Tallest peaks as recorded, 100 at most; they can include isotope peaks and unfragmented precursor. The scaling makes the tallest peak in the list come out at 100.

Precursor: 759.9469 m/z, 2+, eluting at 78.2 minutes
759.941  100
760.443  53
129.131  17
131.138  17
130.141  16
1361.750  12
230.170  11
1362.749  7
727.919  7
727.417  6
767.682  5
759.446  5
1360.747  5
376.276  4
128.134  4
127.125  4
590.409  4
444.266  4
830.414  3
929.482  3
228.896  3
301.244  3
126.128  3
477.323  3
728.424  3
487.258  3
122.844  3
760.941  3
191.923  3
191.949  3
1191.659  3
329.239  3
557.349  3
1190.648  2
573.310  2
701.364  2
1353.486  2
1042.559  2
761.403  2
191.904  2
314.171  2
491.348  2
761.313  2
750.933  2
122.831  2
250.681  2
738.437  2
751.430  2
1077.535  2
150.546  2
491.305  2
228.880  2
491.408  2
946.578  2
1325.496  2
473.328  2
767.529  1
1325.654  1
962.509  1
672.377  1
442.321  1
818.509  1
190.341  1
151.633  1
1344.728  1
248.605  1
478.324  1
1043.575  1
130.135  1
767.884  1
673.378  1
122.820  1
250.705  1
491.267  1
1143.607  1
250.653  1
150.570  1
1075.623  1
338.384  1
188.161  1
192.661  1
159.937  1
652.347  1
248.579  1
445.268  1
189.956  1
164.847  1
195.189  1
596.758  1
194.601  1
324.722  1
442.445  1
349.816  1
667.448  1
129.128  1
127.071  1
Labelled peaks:
376.276 → y1 +K[+229.1629]
477.323 → y2 +T
590.409 → y3 +I
818.509 → y5 +EV
946.578 → y6 +Q
1075.623 → y7 +E
1190.648 → y8 +D
329.239 → b1 +[+229.1629]-V
444.266 → b2 +D
573.310 → b3 +E
701.364 → b4 +Q
830.414 → b5 +E
929.482 → b6 +V
1042.559 → b7 +I
1143.607 → b8 +T
301.244 → a1
750.933 → prec-H2O++
759.941 → prec++
230.170 → cleaved tag
126.128 → tag reporter
127.125 → tag reporter
128.134 → tag reporter
129.128 → tag reporter
129.131 → tag reporter
130.135 → tag reporter
130.141 → tag reporter
131.138 → tag reporter
445.268 → b2 13C
478.324 → y2 13C
751.430 → prec-H2O++ 13C
760.443 → prec++ 13C
760.941 → prec++ 13C2
1191.659 → y8 13C
Match: [+229.1629]-VDEQEVITK[+229.1629] - near certain, 99%
Modified residues: a TMT 6/10/11-plex tag on the N-terminus and a TMT 6/10/11-plex tag on K9
Molecular formula: C61[13C]8H117N13[15N]2O22
Precursor mass error: +5.6 ppm
Explained intensity: 68%
Bond coverage: 8 of 8
From protein: SPFH/Band 7/PHB domain protein (BWR10_05005, A0A0E3D2H9)
Order taken from the database: none

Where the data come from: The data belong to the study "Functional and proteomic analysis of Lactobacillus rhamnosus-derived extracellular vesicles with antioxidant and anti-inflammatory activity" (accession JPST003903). The origin of the sample is Lacticaseibacillus rhamnosus. Recorded for this sample: strain: BS-Pro-8 (KCTC 15876BP); material: bacterial vesicles (extracellular vesicles and cell-derived vesicles, pooled); method: TMT 6-plex, nano-LC C18, Orbitrap Exploris 480; tmt channels: extracellular vesicles and cell-derived vesicles. Protease for the digest: trypsin. Fragmented using HCD.